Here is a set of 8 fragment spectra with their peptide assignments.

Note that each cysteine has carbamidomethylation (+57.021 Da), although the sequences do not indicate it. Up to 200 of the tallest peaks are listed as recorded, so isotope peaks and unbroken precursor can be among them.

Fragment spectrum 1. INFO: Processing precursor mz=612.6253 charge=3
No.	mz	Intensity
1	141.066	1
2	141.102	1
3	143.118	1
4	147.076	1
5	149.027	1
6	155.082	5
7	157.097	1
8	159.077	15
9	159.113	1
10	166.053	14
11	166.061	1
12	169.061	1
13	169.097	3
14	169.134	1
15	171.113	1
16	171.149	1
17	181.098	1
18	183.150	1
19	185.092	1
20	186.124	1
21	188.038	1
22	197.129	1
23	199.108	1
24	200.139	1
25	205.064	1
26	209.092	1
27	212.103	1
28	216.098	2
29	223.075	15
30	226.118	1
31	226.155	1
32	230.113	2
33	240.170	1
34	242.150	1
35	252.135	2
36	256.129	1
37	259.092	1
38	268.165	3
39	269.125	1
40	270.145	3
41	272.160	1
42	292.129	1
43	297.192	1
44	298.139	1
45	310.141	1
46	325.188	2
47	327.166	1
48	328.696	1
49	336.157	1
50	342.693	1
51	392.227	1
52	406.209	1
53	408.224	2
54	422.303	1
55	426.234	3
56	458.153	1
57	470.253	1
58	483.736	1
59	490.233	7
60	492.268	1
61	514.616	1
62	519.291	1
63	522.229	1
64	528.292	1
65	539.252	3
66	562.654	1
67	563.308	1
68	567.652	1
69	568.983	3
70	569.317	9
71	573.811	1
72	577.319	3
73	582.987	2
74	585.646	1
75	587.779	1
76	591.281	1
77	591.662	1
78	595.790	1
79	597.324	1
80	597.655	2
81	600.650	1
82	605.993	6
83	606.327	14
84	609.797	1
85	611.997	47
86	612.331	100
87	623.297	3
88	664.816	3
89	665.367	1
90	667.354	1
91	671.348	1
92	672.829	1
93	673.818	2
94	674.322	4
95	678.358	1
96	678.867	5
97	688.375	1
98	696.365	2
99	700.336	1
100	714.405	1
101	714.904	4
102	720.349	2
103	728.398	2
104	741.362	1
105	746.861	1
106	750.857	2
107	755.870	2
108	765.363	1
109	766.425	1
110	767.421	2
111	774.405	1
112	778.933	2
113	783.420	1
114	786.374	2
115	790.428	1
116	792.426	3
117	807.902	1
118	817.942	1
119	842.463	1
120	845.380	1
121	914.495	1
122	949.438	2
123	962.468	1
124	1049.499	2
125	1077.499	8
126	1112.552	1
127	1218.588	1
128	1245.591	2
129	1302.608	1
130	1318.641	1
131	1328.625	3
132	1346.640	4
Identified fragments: 159.077 = y2-CH4SO, 166.053 = y1, 205.064 = y2-H2O, 223.075 = y2, 226.118 = b2-H2O, 252.135 = int(PAT-H2O), 256.129 = int(TPG), 268.165 = int(PGL), 270.145 = int(PAT), 272.160 = y3-CH4SO, 325.188 = int(PGLG), 327.166 = int(ATPG), 336.157 = y3, 426.234 = y5-CH4SO, 490.233 = y5, 528.292 = b4, 539.252 = b8++, 587.779 = b9++, 591.281 = y6, 623.297 = b10++, 664.816 = b11-H2O++, 673.818 = b11++, 741.362 = y8-H2O, 750.857 = b13++, 786.374 = b6, 949.438 = b7, 1049.499 = a8, 1077.499 = b8, 1245.591 = b10, 1318.641 = a11, 1328.625 = b11-H2O, 1346.640 = b11
Suggested sequence: DKQREEYQPATPGLGM[Oxidation]
Posterior probability: 99%
Close rivals: none
Mass error: +1.1 ppm | Species: Mus musculus | Neutral mass: 1834.854 Da

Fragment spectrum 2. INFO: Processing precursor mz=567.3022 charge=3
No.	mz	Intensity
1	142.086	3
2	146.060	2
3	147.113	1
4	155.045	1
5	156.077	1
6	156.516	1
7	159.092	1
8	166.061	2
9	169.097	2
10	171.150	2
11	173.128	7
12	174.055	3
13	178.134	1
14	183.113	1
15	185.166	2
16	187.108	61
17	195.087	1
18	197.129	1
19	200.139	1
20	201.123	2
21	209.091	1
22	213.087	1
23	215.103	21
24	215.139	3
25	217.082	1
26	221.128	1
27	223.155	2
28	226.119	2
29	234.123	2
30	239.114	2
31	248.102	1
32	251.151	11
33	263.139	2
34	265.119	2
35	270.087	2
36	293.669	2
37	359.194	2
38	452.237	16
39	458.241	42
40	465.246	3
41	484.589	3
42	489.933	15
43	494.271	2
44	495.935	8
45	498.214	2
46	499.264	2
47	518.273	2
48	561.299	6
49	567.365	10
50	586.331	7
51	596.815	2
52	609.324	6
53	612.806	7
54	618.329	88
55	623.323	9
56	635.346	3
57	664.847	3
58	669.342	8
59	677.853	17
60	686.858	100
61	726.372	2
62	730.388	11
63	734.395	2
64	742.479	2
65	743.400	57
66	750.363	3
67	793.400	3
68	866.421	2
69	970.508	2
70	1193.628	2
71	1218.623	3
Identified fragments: 173.128 = int(SI-CO), 183.113 = int(SI-H2O), 187.108 = a2, 201.123 = int(SI), 215.103 = b2, 223.155 = int(LH-CO), 239.114 = int(HT), 251.151 = int(LH), 293.669 = y6++, 458.241 = y13+++, 465.246 = b4, 494.271 = y10++, 495.935 = y14+++, 499.264 = int(LHTF), 561.299 = precursor-H2O+++, 586.331 = y6, 609.324 = y12-H2O++, 618.329 = y12++, 677.853 = y13-H2O++, 686.858 = y13++, 730.388 = y8, 734.395 = y14-H2O++, 743.400 = y14++, 970.508 = b8, 1218.623 = y12-NH3
Suggested sequence: DVLHTFTRGSPGRSIG
Posterior probability: 90%
Close rivals: none
Mass error: +2.7 ppm | Species: Mus musculus | Neutral mass: 1698.885 Da

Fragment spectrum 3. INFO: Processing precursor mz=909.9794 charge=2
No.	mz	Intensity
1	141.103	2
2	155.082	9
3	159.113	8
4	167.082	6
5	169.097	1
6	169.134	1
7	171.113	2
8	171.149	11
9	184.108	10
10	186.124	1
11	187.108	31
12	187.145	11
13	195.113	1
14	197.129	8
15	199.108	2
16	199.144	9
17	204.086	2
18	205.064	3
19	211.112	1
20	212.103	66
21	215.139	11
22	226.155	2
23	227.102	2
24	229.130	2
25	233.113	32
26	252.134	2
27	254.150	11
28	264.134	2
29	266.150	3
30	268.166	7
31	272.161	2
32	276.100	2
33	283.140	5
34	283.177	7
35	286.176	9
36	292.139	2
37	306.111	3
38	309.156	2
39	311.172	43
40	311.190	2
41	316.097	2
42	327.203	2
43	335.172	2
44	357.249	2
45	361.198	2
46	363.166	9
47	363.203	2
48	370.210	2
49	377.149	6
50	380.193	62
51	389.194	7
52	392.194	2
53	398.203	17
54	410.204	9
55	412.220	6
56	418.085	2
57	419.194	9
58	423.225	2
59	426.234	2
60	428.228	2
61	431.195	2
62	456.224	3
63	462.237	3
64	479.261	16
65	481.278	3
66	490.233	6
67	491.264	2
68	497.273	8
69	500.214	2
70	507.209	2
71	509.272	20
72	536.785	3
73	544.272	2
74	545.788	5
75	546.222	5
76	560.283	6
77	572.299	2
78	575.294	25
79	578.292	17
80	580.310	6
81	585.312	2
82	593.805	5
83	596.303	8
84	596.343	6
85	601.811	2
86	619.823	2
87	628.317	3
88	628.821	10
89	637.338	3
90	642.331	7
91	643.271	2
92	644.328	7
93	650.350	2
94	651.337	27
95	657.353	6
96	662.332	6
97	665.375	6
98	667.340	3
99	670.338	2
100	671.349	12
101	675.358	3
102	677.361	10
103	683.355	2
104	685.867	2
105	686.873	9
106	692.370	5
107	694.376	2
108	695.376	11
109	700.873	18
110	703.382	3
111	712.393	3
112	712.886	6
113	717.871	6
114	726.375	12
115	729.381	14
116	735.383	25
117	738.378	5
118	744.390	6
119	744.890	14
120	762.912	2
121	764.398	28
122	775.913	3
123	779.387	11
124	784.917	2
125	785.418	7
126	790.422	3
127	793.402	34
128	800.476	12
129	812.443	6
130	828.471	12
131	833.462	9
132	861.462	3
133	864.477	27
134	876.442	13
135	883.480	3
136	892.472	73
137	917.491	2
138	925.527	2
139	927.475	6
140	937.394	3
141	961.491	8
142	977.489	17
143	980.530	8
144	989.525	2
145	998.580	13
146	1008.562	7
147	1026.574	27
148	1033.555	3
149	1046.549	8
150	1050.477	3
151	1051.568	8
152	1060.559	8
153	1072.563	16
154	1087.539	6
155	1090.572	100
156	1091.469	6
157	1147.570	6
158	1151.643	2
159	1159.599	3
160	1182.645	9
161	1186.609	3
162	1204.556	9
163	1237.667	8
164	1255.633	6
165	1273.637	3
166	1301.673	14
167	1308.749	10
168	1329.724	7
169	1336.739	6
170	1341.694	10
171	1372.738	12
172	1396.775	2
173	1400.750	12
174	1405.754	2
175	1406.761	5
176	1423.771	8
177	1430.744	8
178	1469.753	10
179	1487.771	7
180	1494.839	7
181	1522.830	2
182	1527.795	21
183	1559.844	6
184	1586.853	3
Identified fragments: 187.145 = a2, 197.129 = b2-H2O, 215.139 = b2, 233.113 = y2, 254.150 = b3-H2O, 268.166 = int(VSV-H2O), 272.161 = b3, 276.100 = int(GM[Oxidation]A), 286.176 = int(VSV), 306.111 = int(TGM[Oxidation]), 311.172 = int(PNV), 377.149 = int(TGM[Oxidation]A), 398.203 = int(PNVS), 410.204 = int(PTPN), 412.220 = int(TPNV), 419.194 = b4, 426.234 = b5-CH4SO, 462.237 = a5, 490.233 = b5, 497.273 = int(PNVSV), 509.272 = int(PTPNV), 536.785 = b10-H2O++, 545.788 = b10++, 585.312 = b11-H2O++, 596.303 = int(PTPNVS), 596.343 = int(PNVSVV), 642.331 = b12-H2O++, 651.337 = b12++, 700.873 = b13++, 729.381 = y7, 735.383 = b14-H2O++, 744.390 = b14++, 784.917 = b15-H2O++, 785.418 = b15-NH3++, 793.402 = b7, 828.471 = b8-CH4SO, 864.477 = a8, 892.472 = b8, 925.527 = b9-CH4SO, 927.475 = y9, 989.525 = b9, 1026.574 = b10-CH4SO, 1072.563 = b10-H2O, 1090.572 = b10, 1182.645 = y11, 1237.667 = b12-CH4SO, 1301.673 = b12, 1329.724 = y12, 1336.739 = b13-CH4SO, 1372.738 = a13, 1400.750 = b13, 1423.771 = b14-CH4SO, 1469.753 = b14-H2O, 1487.771 = b14, 1522.830 = b15-CH4SO, 1586.853 = b15
Suggested sequence: LTGM[Oxidation]AFRVPTPNVSVVD
Posterior probability: 99%
Close rivals: none
Mass error: +5.3 ppm | Neutral mass: 1817.944 Da

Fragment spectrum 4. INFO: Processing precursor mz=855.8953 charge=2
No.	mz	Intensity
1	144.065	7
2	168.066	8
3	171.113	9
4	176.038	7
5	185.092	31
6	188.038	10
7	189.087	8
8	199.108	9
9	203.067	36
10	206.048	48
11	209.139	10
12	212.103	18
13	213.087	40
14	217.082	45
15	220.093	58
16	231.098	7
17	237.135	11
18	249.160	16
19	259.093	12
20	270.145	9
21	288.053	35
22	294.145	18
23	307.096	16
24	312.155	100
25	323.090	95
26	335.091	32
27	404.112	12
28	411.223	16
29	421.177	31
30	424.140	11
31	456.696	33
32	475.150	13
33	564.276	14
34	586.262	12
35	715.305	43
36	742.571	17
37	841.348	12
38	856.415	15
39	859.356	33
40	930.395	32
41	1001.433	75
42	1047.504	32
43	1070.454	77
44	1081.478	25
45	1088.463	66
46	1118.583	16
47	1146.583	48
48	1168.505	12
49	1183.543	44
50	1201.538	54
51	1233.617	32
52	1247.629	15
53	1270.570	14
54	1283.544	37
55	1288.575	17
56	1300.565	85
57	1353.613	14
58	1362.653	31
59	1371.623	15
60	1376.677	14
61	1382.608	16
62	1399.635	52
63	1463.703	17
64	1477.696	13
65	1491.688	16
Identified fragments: 185.092 = a2, 203.067 = y2-NH3, 213.087 = b2, 220.093 = y2, 294.145 = b3-H2O, 312.155 = b3, 411.223 = b4, 1047.504 = b9, 1118.583 = a10, 1146.583 = b10, 1233.617 = b11, 1283.544 = y11-NH3, 1300.565 = y11, 1362.653 = b12, 1382.608 = y12-NH3, 1399.635 = y12, 1463.703 = a13, 1491.688 = b13
Suggested sequence: DPVVSYRETVSEESN
Posterior probability: 99%
Close rivals: none
Mass error: +0.9 ppm | Species: Mus musculus | Neutral mass: 1709.776 Da

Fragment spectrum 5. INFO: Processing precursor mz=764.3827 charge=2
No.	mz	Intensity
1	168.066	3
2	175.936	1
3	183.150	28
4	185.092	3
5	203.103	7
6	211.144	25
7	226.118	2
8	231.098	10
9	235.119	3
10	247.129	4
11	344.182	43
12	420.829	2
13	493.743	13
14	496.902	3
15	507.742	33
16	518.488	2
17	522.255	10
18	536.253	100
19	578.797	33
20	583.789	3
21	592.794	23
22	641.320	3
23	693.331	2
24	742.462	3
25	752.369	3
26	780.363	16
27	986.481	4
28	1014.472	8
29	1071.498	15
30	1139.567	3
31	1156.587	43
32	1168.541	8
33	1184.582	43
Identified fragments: 183.150 = int(IP-CO), 185.092 = int(SP), 211.144 = int(IP), 235.119 = int(PH), 247.129 = y2, 344.182 = y3, 507.742 = b9++, 536.253 = b10++, 583.789 = b11-H2O++, 592.794 = b11++, 641.320 = b12++, 693.331 = b6, 752.369 = a7, 780.363 = b7, 986.481 = a9, 1014.472 = b9, 1071.498 = b10, 1156.587 = a11, 1184.582 = b11
Suggested sequence: RGTSYQSPHGIPID
Posterior probability: 90%
Close rivals: none
Mass error: +2.0 ppm | Species: Mus musculus | Neutral mass: 1526.751 Da

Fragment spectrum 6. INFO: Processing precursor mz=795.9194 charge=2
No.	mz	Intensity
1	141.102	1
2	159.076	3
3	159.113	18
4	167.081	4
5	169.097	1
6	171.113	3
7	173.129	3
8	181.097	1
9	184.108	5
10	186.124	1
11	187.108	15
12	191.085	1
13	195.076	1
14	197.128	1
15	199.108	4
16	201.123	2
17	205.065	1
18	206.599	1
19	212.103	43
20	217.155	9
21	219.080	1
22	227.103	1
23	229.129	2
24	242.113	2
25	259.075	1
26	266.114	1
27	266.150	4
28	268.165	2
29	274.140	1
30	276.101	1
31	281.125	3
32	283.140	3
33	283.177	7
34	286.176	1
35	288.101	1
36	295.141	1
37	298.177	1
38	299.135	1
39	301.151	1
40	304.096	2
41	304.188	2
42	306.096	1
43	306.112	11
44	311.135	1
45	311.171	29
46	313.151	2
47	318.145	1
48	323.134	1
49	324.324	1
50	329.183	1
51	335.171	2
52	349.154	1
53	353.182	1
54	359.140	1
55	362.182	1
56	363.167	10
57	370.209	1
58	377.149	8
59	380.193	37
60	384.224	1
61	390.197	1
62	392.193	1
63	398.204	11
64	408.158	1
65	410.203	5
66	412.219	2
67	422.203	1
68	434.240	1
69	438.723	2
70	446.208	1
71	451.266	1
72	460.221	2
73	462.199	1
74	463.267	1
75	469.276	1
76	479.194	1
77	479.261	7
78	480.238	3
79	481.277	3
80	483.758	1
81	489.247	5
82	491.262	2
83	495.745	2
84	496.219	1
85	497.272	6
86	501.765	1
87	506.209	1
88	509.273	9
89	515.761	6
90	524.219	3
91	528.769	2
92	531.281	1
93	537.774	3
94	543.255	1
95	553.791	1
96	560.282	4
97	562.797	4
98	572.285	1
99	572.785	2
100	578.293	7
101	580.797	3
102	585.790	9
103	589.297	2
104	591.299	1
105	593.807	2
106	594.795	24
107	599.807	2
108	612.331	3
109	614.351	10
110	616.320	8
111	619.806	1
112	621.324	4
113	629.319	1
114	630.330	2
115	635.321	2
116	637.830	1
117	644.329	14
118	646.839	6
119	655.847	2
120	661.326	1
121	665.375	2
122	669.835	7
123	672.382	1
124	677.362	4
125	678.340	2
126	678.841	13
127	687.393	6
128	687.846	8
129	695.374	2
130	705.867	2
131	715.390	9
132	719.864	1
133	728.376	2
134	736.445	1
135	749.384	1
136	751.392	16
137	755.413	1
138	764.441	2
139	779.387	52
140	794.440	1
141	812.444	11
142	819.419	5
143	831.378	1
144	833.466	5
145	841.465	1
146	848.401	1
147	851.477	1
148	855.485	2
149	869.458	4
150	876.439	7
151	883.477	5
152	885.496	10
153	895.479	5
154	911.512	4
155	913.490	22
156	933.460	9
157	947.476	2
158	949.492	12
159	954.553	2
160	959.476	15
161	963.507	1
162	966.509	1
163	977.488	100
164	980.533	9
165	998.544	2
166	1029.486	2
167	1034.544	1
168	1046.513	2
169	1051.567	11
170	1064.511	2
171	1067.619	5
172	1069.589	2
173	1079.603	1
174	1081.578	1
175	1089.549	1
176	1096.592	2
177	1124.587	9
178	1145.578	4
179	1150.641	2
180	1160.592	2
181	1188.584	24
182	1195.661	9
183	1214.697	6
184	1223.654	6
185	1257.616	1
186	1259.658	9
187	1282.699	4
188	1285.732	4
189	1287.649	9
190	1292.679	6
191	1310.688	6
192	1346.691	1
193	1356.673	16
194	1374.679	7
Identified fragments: 159.076 = b2, 159.113 = int(VS-CO), 169.097 = int(VS-H2O), 171.113 = int(PT-CO), 181.097 = int(PT-H2O), 184.108 = int(PN-CO), 187.108 = int(VS), 191.085 = int(M[Oxidation]A-CO), 197.128 = int(VP), 199.108 = int(PT), 205.065 = int(GM[Oxidation]), 212.103 = int(PN), 217.155 = y2, 219.080 = int(M[Oxidation]A), 242.113 = b3-CH4SO, 276.101 = int(GM[Oxidation]A), 283.140 = int(NVS-H2O), 286.176 = y3-H2O, 288.101 = b3-H2O, 298.177 = int(VPT), 301.151 = int(NVS), 304.188 = y3, 306.112 = b3, 311.171 = int(PNV), 313.151 = b4-CH4SO, 349.154 = a4, 359.140 = b4-H2O, 377.149 = b4, 390.197 = b7++, 398.204 = int(PNVS), 410.203 = int(PTPN), 412.219 = int(TPNV), 438.723 = b8++, 460.221 = b5-CH4SO, 480.238 = b9-H2O++, 489.247 = b9++, 497.272 = int(PNVSV), 506.209 = b5-H2O, 509.273 = int(PTPNV), 524.219 = b5, 528.769 = b10-H2O++, 537.774 = b10++, 585.790 = b11-H2O++, 594.795 = b11++, 614.351 = y6, 616.320 = b6-CH4SO, 635.321 = b12-H2O++, 644.329 = b12++, 678.841 = b13-H2O++, 687.846 = b13++, 715.390 = b7-CH4SO, 728.376 = b14-H2O++, 751.392 = a7, 779.387 = b7, 812.444 = y8, 876.439 = b8, 911.512 = y9, 913.490 = b9-CH4SO, 949.492 = a9, 959.476 = b9-H2O, 977.488 = b9, 1067.619 = y10, 1124.587 = b11-CH4SO, 1160.592 = a11, 1188.584 = b11, 1214.697 = y11, 1223.654 = b12-CH4SO, 1259.658 = a12, 1285.732 = y12, 1287.649 = b12, 1310.688 = b13-CH4SO, 1346.691 = a13, 1356.673 = b13-H2O, 1374.679 = b13
Suggested sequence: TGM[Oxidation]AFRVPTPNVSVV
Posterior probability: 99%
Close rivals: none
Mass error: +0.4 ppm | Neutral mass: 1589.824 Da

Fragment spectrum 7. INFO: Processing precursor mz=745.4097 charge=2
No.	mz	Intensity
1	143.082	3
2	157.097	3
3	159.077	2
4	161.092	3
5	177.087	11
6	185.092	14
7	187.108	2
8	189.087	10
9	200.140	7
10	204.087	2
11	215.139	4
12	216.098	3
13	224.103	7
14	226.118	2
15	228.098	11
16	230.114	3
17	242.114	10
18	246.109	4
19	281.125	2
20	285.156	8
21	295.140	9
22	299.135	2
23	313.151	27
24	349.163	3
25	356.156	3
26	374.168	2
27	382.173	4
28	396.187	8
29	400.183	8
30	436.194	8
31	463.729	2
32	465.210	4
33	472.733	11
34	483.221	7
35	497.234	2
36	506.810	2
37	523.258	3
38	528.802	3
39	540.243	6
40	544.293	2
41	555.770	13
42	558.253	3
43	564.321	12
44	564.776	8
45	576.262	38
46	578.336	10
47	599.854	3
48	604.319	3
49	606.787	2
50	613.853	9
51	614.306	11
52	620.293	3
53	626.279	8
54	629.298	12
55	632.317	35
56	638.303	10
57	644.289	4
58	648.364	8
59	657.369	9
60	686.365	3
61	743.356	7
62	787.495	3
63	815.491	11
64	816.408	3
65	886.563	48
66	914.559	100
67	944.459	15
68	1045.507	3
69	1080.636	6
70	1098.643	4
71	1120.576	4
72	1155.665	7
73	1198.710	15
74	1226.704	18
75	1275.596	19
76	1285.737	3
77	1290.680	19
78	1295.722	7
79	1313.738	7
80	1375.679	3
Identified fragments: 159.077 = y2-H2O, 177.087 = y2, 200.140 = b2, 216.098 = int(SGA), 224.103 = int(PSG-H2O), 242.114 = int(PSG), 246.109 = y3-H2O, 313.151 = int(PSGA), 374.168 = y5-H2O, 400.183 = int(PSGAS), 558.253 = y7-H2O, 576.262 = y7, 578.336 = b12++, 613.853 = b13++, 648.364 = b14-H2O++, 657.369 = b14++, 787.495 = a8, 815.491 = b8, 886.563 = a9, 914.559 = b9, 1080.636 = b11-H2O, 1098.643 = b11, 1120.576 = y12, 1155.665 = b12, 1198.710 = a13, 1226.704 = b13, 1285.737 = a14, 1290.680 = y14, 1295.722 = b14-H2O, 1313.738 = b14
Suggested sequence: AKGLFRAAVPSGASTG
Posterior probability: 99%
Close rivals: none
Mass error: -0.0 ppm | Neutral mass: 1488.805 Da

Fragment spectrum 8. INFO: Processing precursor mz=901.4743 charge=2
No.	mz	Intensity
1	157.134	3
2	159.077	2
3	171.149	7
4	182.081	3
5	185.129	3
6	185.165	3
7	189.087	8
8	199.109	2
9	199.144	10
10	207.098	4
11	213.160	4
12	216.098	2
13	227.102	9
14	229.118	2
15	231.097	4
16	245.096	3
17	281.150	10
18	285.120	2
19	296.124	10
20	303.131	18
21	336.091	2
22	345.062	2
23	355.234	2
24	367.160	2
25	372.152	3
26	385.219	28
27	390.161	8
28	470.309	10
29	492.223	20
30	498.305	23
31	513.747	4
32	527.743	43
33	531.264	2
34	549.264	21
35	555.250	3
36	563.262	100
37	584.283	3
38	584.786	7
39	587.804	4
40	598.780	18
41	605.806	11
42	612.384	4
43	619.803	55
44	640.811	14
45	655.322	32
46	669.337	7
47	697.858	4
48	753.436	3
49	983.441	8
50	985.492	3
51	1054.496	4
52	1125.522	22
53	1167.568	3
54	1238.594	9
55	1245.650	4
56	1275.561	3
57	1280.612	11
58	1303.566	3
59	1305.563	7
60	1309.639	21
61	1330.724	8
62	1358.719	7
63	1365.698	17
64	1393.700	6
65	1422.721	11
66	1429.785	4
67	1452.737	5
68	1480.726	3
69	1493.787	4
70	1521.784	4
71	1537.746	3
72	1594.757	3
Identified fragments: 157.134 = a2, 182.081 = y1, 185.129 = b2, 281.150 = y2, 355.234 = int(AAIV), 584.283 = b10++, 619.803 = b11++, 655.322 = b12++, 1167.568 = b10, 1238.594 = b11, 1309.639 = b12, 1358.719 = b13-CH4SO, 1422.721 = b13, 1493.787 = a14, 1521.784 = b14
Suggested sequence: LAPM[Oxidation]YYRGAQAAIVVY
Posterior probability: 90%
Close rivals: none
Mass error: +6.0 ppm | Neutral mass: 1800.934 Da

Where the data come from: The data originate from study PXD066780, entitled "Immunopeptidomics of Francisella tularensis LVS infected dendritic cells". MHC-II (I-Ab) complexes were immunoprecipitated with Y-3P antibody, acid-eluted and cleaned by SCX and C18 solid-phase extraction. Bacterial pellets were lysed in SDC and digested with Lys-C/trypsin. Nano-LC C18 reversed phase with positive-mode HCD DDA on a Q Exactive. Proteolytic digestion was not part of the sample preparation. Spectra from Q Exactive.